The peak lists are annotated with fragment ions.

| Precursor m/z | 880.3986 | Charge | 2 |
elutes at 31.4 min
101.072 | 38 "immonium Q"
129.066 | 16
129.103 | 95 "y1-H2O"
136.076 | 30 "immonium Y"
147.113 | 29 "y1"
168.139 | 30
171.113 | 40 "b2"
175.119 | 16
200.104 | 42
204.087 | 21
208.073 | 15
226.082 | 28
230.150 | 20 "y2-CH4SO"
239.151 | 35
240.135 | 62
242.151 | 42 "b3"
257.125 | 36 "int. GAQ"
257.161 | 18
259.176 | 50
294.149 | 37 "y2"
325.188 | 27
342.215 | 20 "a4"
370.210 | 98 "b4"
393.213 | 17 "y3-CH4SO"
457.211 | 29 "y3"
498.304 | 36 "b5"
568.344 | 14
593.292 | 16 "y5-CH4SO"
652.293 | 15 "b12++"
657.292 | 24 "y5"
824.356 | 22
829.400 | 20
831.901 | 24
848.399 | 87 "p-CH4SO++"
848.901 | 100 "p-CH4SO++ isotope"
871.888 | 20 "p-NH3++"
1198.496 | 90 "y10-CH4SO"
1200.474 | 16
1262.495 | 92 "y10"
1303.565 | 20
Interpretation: IGAQKPYDDDAEYM[Oxidation]K
Probability: 99%
Not ruled out: none
Modifications: oxidation on M14
Calculated mass: 1758.7771 Da
Precursor error: +3.2 ppm
Share of listed intensity explained: 68%
Bond coverage: 8 of 14
From protein: Protein flightless-1 homolog (FLII, Q13045)
Termini: one end was not made by the enzyme
Residues whose order the peaks leave open: I1-G2, P6-D10, A11-E12

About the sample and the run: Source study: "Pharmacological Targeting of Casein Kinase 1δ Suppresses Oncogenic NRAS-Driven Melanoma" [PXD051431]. The sample material stems from Homo sapiens. Sample conditions: strain: SK-MEL-103; material: cells; treatment: bait: FLAG-S-NRAS Q61R; extract: tandem affinity purification (anti-FLAG then S-protein). Enzymatic digestion was performed using trypsin. Recorded with HCD fragmentation (instrument: Q Exactive).